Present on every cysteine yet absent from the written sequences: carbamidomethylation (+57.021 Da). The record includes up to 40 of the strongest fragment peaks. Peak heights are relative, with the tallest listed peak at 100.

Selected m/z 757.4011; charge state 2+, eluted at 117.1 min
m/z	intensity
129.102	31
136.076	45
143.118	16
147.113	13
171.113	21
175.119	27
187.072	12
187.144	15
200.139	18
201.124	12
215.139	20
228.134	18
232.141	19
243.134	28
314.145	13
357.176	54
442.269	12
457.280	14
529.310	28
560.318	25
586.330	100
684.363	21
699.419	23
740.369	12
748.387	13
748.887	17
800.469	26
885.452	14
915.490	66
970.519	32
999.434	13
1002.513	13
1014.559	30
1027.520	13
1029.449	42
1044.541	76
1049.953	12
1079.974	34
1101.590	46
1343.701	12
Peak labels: y1 175.119; y2 232.141; y5 529.310; y6 586.330; y7 699.419; y8 800.469; y9 915.490; y10 1014.559; y11 1101.590; y14 1343.701; b2 171.113; b3 228.134; a2 143.118; a3 200.139; precursor-NH3++ 748.887; internal TI-CO 187.144; internal SL 201.124; internal TI 215.139; internal AGGQ 314.145
Peptide matches:
1. VAGGQSVDTIGPSLGR (confidence 99%)
Formula: C63H108N20O23; Share of listed intensity explained: 50%; Peptide ends: one end was not made by the enzyme; Order not shown by the fragments: V1-A2, G4-Q5, P12-L14

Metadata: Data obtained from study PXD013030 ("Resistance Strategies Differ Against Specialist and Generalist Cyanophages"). Sample conditions: organism: Synechococcus; treatment: cyanophage infection. The digest was prepared with trypsin. The spectra come from Q Exactive, and fragmentation was by HCD.